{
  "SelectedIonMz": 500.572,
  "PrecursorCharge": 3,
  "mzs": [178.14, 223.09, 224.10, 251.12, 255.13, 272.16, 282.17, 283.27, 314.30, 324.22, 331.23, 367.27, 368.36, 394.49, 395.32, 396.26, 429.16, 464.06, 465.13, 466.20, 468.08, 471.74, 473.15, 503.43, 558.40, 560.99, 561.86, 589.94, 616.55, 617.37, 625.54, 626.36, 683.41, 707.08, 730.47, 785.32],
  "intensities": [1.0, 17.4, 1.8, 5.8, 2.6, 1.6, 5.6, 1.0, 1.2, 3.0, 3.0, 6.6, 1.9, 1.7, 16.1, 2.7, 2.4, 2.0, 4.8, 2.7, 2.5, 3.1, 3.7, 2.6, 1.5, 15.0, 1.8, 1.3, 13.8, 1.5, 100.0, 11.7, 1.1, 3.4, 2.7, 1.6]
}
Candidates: {"SYEDFKGDVQPSK": "99%"}
Monoisotopic mass: 1498.6940 Da
Cleavages seen: 6 of 12
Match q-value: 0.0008
Assignments:
223.09  a_2
251.12  b_2
331.23  y_3
503.43  y_9++
560.99  y_10++
616.55  y_11-H2O++
625.54  y_11++
707.08  y_12++
730.47  y_7

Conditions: The material is from Arabidopsis thaliana. The protease here was trypsin. These spectra were measured on LTQ Orbitrap Velos. Fragments were measured at unit resolution, so match them within 0.5 m/z.